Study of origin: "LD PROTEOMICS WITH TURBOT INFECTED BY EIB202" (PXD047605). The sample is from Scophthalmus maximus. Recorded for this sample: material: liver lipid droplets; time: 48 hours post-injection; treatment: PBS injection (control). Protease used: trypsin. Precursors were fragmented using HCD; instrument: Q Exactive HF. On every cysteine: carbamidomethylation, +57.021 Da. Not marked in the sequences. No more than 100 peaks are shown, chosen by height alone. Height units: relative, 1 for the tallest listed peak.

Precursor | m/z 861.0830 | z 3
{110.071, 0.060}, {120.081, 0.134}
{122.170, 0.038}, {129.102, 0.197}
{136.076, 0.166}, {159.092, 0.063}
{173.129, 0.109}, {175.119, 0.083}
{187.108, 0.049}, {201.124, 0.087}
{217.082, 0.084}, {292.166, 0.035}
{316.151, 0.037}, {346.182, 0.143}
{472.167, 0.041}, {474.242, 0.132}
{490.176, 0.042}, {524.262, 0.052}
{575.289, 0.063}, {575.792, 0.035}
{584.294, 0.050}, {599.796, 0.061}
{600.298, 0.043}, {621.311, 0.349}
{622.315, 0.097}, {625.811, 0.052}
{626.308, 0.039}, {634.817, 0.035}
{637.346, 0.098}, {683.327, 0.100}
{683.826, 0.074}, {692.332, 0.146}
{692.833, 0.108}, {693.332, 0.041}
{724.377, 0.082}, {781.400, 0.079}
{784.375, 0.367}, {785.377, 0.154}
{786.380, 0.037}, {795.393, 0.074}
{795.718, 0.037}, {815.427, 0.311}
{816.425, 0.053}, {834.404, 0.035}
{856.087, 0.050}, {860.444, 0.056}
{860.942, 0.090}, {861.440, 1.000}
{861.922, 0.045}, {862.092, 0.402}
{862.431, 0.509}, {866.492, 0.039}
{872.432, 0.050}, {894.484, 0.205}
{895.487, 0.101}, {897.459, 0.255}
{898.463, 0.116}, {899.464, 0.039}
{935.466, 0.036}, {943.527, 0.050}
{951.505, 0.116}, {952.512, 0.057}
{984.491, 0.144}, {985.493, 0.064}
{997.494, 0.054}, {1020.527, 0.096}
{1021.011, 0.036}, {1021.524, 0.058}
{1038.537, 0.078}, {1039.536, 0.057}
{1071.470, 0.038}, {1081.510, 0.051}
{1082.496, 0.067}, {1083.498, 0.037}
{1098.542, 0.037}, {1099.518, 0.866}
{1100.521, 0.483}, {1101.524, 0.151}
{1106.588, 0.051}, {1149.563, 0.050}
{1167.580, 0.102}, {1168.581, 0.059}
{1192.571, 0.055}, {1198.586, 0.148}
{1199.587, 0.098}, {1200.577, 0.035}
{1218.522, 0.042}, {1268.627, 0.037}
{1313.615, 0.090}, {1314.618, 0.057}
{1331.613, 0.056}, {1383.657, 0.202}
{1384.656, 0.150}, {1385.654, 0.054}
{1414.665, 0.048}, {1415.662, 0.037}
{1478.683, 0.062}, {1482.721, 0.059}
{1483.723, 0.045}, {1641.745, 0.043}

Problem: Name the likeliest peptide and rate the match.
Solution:
1) VTWHLSGLGSETDVN[+0.9840]SLYFQGNR (confidence 0.99)

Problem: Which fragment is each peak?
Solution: Imm-H at 110.07 | Imm-F at 120.08 | Imm-Y at 136.08 | Imm-W at 159.09 | a2 at 173.13 | y1 at 175.12 | b2 at 201.12 | int(SE) at 217.08 | int(TDV) at 316.15 | y3 at 346.18 | y4 at 474.24 | b4 at 524.26 | b11-H2O++ at 575.29 | b11-H2O++ isotope at 575.79 | b11++ at 584.29 | y10++ at 599.80 | y10++ isotope at 600.30 | y5 at 621.31 | y5 isotope at 622.32 | b12-H2O++ at 625.81 | b12-H2O++ isotope at 626.31 | b12++ at 634.82 | b5 at 637.35 | b13-H2O++ at 683.33 | b13-H2O++ isotope at 683.83 | b13++ at 692.33 | b13++ isotope at 692.83 | b13++ 2nd isotope at 693.33 | b6 at 724.38 | b7 at 781.40 | y6 at 784.38 | y6 isotope at 785.38 | y6 2nd isotope at 786.38 | a8 at 866.49 | b8 at 894.48 | b8 isotope at 895.49 | y7 at 897.46 | y7 isotope at 898.46 | y7 2nd isotope at 899.46 | b9 at 951.51 | b9 isotope at 952.51 | y8 at 984.49 | y8 isotope at 985.49 | b10-H2O at 1020.53 | b10-H2O isotope at 1021.52 | b10 at 1038.54 | b10 isotope at 1039.54 | y9-H2O at 1081.51 | y9-NH3 at 1082.50 | y9-NH3 isotope at 1083.50 | y9 at 1099.52 | y9 isotope at 1100.52 | y9 2nd isotope at 1101.52 | b11-H2O at 1149.56 | b11 at 1167.58 | b11 isotope at 1168.58 | y10 at 1198.59 | y10 isotope at 1199.59 | b12 at 1268.63 | y11 at 1313.62 | y11 isotope at 1314.62 | b13 at 1383.66 | b13 isotope at 1384.66 | b13 2nd isotope at 1385.65 | y12 at 1414.67 | y12 isotope at 1415.66 | b14 at 1482.72 | b14 isotope at 1483.72

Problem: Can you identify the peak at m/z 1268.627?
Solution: What appears at m/z 1268.627 is b12, namely the first 12 residues (VTWHLSGLGSET), charge 1+.

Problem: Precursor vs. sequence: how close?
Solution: Calculated m/z: 861.0821; error: +1.0 ppm.